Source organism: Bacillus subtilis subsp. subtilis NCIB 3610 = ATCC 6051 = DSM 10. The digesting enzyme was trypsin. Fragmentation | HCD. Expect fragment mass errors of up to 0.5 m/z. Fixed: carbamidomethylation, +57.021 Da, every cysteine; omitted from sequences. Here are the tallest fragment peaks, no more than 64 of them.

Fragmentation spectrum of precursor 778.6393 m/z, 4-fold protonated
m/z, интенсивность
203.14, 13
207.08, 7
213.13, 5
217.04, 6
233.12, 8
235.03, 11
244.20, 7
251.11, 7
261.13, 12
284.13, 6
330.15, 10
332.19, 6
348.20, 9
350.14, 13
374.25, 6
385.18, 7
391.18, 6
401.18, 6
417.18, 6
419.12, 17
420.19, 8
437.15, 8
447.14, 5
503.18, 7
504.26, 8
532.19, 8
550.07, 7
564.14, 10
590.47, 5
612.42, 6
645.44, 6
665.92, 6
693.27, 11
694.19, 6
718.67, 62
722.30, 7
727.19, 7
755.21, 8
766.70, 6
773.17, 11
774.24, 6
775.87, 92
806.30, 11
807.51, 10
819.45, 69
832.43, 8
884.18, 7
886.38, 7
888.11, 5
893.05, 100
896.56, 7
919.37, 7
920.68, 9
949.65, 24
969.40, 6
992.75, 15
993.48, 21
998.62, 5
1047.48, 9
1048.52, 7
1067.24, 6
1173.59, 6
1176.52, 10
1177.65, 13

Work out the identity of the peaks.
b2-H2O: 233.12
y2-NH3: 244.20
b2: 251.11
y2: 261.13
y4: 447.14
y11(2+): 612.42
y13(2+): 718.67
y6: 722.30
b6-H2O: 755.21
b6 or b13-H2O(2+): 773.17
b7: 886.38
y16(2+): 896.56
b8-H2O: 969.40
y18(2+): 998.62
b10: 1173.59

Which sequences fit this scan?
#1 LHYEETITEGFENIPDAFLGLFKGENK - almost certain

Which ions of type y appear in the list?
y2, y4, y6, y11, y13, y16 and y18.